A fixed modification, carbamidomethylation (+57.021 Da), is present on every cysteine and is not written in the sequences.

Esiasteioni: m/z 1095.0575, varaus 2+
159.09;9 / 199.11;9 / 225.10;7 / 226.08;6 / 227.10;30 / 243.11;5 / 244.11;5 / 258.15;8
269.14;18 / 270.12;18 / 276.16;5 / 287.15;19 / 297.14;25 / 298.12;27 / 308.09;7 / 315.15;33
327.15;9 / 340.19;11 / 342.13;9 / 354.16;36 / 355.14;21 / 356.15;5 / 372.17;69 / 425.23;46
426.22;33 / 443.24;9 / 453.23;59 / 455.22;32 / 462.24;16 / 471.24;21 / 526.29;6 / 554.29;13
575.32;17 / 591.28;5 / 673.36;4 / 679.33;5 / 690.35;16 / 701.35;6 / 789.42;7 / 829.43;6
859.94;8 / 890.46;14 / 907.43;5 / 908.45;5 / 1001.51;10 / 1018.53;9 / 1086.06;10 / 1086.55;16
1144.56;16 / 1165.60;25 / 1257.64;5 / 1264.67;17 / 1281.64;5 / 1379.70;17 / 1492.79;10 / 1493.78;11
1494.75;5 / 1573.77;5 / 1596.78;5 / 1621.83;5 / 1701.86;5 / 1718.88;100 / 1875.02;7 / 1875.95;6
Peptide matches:
1. QWGVPEIDVFQTVDLWEK (almost certain, 99%)
Intensity explained: 77%; Backbone bonds with an ion: 15 of 17; Precursor neutral mass: 2188.100 Da; Order not fixed by the main ion series: Q1-W2, E17-K18
Fragment assignments: 276.16 = y2+; 462.24 = y3+; 575.32 = y4+; 690.35 = y5+; 789.42 = y6+; 890.46 = y7+; 1018.53 = y8+; 1165.60 = y9+; 1264.67 = y10+; 1379.70 = y11+; 1492.79 = y12+; 1621.83 = y13+; 1718.88 = y14+; 859.94 = y14++; 315.15 = b2+; 372.17 = b3+; 471.24 = b4+; 258.15 = y2-H2O+; 1001.51 = y8-NH3+; 1701.86 = y14-NH3+; 297.14 = b2-H2O+; 298.12 = b2-NH3+; 354.16 = b3-H2O+; 355.14 = b3-NH3+; 453.23 = b4-H2O+; 679.33 = b6-H2O+; 907.43 = b8-H2O+; 1281.64 = b11-H2O+; 1596.78 = b14-H2O+; 287.15 = a2+; 443.24 = a4+; 1086.06 = p-H2O++; 1086.55 = p-NH3++; 199.11 = int(PE-CO); 227.10 = int(PE); 244.11 = int(WG); 340.19 = int(PEI); 455.22 = int(PEID); 554.29 = int(PEIDV); 701.35 = int(PEIDVF); 159.09 = Imm-W; 1493.78 = y12+ iso1

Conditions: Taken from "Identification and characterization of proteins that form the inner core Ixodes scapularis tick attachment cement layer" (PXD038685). The study covers Ixodes scapularis and Oryctolagus cuniculus. Sample conditions: extract: urea protein extract, trypsin digest. The protease used was trypsin. The spectra were recorded on Q Exactive HF.